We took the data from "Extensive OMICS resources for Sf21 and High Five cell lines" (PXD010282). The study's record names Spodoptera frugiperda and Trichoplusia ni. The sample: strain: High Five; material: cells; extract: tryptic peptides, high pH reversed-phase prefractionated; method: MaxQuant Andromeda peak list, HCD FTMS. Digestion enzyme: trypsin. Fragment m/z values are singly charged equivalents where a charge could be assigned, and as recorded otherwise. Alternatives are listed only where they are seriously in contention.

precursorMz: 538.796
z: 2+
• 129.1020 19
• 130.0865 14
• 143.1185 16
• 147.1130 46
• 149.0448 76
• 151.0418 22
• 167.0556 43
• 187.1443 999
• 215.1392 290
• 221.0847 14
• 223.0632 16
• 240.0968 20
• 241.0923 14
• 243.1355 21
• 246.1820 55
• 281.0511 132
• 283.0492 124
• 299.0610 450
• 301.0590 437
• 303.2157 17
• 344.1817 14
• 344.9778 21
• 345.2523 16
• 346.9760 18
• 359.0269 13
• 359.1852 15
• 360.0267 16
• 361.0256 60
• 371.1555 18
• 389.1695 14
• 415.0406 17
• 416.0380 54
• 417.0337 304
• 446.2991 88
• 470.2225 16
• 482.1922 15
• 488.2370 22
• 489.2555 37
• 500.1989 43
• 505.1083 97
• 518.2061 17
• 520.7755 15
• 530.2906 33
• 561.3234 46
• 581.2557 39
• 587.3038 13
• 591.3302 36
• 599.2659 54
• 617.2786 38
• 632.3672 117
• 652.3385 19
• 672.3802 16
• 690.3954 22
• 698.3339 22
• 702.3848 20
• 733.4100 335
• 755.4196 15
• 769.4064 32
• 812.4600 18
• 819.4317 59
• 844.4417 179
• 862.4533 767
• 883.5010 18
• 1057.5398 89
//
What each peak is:
147.1130 y1 +K
246.1820 y2 +V
345.2523 y3 +V
446.2991 y4 +T
561.3234 y5 +D
632.3672 y6 +A
733.4100 y7 +T
862.4533 y8 +E
215.1392 b2 +TL
344.1817 b3 +E
129.1020 y1-H2O
130.0865 y1-NH3
844.4417 y8-H2O
187.1443 a2
243.1355 int LE
389.1695 int TADT
Candidate sequences:
* TLETADTVVK	almost certain, 99%
Modified residues: none; Calculated mass: 1075.5761 Da; Matched intensity: 53%; Residues the ladder does not order: T1-L2